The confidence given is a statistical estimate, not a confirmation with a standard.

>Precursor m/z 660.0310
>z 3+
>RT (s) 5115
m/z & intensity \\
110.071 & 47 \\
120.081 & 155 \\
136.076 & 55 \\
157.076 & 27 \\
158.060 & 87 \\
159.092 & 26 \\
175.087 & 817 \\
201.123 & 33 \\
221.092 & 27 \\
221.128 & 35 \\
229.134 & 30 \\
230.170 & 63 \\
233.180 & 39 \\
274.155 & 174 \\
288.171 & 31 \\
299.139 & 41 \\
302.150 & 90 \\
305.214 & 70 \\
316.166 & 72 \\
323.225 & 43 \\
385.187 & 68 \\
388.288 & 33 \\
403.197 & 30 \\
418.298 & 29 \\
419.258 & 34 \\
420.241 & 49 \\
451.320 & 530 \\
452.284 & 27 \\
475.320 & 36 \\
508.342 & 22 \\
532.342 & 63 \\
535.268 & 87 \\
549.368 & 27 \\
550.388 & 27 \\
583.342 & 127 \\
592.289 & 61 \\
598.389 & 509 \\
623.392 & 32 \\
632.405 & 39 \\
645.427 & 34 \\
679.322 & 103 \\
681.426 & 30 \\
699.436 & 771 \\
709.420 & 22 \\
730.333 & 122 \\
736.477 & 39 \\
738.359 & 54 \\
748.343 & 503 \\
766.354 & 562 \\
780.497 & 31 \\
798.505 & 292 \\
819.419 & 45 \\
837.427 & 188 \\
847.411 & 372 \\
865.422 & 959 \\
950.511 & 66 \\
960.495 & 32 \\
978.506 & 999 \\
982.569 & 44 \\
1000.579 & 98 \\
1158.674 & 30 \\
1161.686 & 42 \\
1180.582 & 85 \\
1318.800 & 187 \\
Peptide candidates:
#1 [TMTpro]-DDGSSVIW[Oxidation]VTFK[TMTpro] (prob. 90%)
Mods: a TMTpro tag on the N-terminus, oxidation on W8 and a TMTpro tag on K12
Elemental formula: C78[13C]14H142N16[15N]4O27
Theoretical neutral mass: 1977.0704 Da
Precursor error: +0.4 ppm
Cleavages seen: 11 of 11
Species: Rattus norvegicus
Peak assignments:
mz,ion
120.081,imm(F)
159.092,imm(W)
201.123,int VT
274.155,int W[Oxidation]V-CO
288.171,int IW[Oxidation]-CO
302.150,int W[Oxidation]V
305.214,tag ion
316.166,int IW[Oxidation]
385.187,int W[Oxidation]VT-H2O
403.197,int W[Oxidation]VT
420.241,b1
451.320,y1
535.268,b2
592.289,b3
598.389,y2
679.322,b4
681.426,y3-H2O
699.436,y3
738.359,a5
748.343,b5-H2O
766.354,b5
780.497,y4-H2O
798.505,y4
837.427,a6
847.411,b6-H2O
865.422,b6
950.511,a7
960.495,b7-H2O
978.506,b7
982.569,y5-H2O
1000.579,y5
1180.582,b8

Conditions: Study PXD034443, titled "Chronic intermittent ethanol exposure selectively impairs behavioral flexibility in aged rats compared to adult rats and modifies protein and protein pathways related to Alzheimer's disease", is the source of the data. The sample comes from Rattus norvegicus. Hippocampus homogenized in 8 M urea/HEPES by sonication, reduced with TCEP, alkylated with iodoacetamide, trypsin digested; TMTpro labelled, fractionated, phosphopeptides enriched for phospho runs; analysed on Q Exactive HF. Sample conditions: material: hippocampus; time: aged (70 weeks old at start); tmt mix: ethanol gavage and water gavage rats; fraction: 6. Proteins were cut into peptides with trypsin. Measured on Q Exactive HF.